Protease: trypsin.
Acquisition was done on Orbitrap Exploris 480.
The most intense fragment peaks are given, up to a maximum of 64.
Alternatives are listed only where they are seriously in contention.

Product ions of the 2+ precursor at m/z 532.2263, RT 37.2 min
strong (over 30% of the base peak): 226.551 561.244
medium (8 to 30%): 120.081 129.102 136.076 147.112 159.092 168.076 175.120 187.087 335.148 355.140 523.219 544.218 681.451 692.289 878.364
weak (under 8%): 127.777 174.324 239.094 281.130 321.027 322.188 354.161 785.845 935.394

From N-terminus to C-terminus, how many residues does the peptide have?
The peptide has 8 residues.

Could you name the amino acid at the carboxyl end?
It is arginine (R).

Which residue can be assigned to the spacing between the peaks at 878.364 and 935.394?
The gap comes to 57.030. The residue that fits is glycine (G), residue mass 57.021.

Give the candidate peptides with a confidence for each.
- QGWMPEC(+57.02)R, probability 99%

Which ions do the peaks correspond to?
159.092  Imm-W
168.076  b2-H2O
175.120  y1
281.130  y4(2+)
335.148  y2
354.161  b3-H2O
355.140  b3-NH3
523.219  precursor-H2O(2+)
544.218  y4-NH3
561.244  y4
692.289  y5
878.364  y6
935.394  y7

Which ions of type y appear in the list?
y1, y2, y4, y5, y6 and y7.

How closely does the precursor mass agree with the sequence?
Theoretical m/z 532.2260; mass error +0.5 ppm.

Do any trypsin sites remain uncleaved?
No site was missed.